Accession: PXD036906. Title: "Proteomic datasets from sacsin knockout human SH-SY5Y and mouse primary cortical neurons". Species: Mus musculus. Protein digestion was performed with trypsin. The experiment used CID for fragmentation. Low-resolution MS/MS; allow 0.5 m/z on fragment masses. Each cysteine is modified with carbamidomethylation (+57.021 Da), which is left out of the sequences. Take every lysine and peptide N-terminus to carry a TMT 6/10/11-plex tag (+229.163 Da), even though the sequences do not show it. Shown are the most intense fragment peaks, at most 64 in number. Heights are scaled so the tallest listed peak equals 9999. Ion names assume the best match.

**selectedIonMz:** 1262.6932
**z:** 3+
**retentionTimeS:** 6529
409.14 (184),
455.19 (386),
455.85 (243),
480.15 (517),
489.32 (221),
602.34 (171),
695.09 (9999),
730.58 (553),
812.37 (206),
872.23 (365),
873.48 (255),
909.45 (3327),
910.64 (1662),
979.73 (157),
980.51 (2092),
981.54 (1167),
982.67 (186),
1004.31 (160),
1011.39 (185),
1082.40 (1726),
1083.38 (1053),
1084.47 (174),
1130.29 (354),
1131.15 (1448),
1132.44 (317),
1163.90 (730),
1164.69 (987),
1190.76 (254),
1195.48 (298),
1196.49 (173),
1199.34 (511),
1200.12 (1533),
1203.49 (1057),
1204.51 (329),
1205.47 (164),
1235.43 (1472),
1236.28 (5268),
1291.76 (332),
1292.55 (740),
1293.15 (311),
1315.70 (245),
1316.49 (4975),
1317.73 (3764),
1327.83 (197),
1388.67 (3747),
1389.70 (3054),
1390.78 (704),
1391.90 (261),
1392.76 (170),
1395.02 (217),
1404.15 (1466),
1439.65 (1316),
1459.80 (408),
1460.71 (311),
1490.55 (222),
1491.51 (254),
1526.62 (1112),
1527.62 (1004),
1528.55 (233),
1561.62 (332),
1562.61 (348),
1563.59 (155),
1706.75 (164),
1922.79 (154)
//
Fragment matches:
y_2+ 489.32
y_3+ 602.34
y_5+ 812.37
y_6+ 909.45
y_6++ 455.19
y_7+ 980.51
y_10+ 1291.76
y_11+ 1388.67
y_11++ 695.09
y_12+ 1459.80
y_12++ 730.58
y_18++ 1082.40
y_21++ 1235.43
b_7+ 1004.31
b_8+ 1132.44
b_9+ 1203.49
b_10+ 1316.49
b_12+ 1526.62
b_16+ 1922.79
b_19++ 1163.90
b_20++ 1199.34
b_24++ 1404.15
b_25++ 1439.65
y_6+ iso1 910.64
y_7+ iso1 981.54
b_9+ iso1 1204.51
y_11+ iso1 1389.70
y_12+ iso1 1460.71
b_12+ iso1 1527.62
Peptide: TEADTEQQALPLPDLAEQFAPPDVAPPLLIK (99%)
PTMs: only the fixed ones
Formula: C167[13C]8H279N37[15N]2O53
Theoretical neutral mass: 3785.0545 Da
Precursor mass error: +0.9 ppm
Cleavages seen: 15 of 30
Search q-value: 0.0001
Neutral mass: 3785.058 Da
Stretches of unproven order: T1-Q7, P11-L12, D14-A16, E17-F19, P22-V24, P27-L28, I30-K31